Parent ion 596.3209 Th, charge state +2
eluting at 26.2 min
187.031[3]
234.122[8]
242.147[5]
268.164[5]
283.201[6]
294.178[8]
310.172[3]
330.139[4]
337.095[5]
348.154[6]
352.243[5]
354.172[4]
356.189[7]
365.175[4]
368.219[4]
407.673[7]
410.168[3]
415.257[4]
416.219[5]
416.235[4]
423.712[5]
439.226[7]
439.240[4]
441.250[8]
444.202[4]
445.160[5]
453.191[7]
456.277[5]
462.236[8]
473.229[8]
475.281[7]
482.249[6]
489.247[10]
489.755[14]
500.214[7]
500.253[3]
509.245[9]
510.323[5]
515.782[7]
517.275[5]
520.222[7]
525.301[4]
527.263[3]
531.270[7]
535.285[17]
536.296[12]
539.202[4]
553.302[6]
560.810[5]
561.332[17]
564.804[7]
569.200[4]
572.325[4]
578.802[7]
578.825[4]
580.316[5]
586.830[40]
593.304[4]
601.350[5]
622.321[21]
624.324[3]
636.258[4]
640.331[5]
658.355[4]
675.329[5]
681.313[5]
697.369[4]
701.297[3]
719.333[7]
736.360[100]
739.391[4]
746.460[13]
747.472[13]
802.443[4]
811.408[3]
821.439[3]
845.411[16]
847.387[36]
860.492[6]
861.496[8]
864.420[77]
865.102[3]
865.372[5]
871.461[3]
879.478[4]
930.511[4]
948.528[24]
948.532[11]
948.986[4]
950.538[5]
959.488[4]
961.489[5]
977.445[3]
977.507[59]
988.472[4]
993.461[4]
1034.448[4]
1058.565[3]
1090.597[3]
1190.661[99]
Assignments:
ion	m/z
y2	310.17
internal QNS	330.14
internal IQN	356.19
y7-H2O 2+	423.71
b4	456.28
y8 2+	489.25
y4-H2O	517.28
y4	535.29
b5-NH3	553.30
y5	622.32
b6-NH3	640.33
y6-NH3	719.33
y6	736.36
y7-NH3	847.39
y7	864.42
y8-H2O	959.49
y8	977.51
y9	1090.60
Possible peptides:
1. TLIQNSPQYK | 99%
PTMs: none
Chemical formula: C53H86N14O17
Monoisotopic mass: 1190.6295 Da
Error: -1.9 ppm
Share of listed intensity explained: 38%
Cleavages seen: 7 of 9
From protein: L-ascorbate metabolism protein UlaG, beta-lactamase superfamily (SAMN05444388_102228, A0A1M5IS63)
Protein positions: 34-43
Taxon: Flavobacterium johnsoniae
Measured neutral mass: 1190.627 Da
Residues whose order the peaks leave open: P7-Q8, Y9-K10

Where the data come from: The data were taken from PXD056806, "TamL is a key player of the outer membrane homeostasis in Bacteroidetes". The sample originates from Flavobacterium johnsoniae. The study asks what the TamA-like lipoprotein TamL does in the Bacteroidota Flavobacterium johnsoniae, using an IPTG-controlled TamL depletion strain. Cells were grown with IPTG (TamL expressed) or without it (TamL depleted), and outer membrane fractions and outer membrane vesicles were compared by label-free proteomics, with lipidomics and pull-downs as further analyses. Sample conditions: medium: CYE medium. Protein cleavage by trypsin. Measurements were performed with timsTOF Pro as the instrument.